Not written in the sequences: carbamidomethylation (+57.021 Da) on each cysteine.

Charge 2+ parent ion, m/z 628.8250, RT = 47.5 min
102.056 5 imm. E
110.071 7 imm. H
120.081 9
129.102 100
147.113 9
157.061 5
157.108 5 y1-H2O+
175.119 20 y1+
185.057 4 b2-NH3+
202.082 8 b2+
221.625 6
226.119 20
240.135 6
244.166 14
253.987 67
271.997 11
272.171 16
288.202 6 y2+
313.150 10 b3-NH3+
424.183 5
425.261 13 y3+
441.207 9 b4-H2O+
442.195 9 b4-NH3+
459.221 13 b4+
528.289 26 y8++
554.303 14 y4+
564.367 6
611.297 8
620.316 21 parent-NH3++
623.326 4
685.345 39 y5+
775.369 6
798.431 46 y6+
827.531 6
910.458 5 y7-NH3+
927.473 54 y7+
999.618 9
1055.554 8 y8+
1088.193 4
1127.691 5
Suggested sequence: SNKEIMEHIR
Confidence: 0.99
Other contenders: nothing close
Modifications: none
Chemical formula: C52H89N17O17S
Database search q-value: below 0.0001
Neutral mass: 1255.635 Da

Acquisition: The study covers Homo sapiens and Mus musculus. Proteins were cut into peptides with trypsin. Measurements were performed with Q Exactive as the instrument.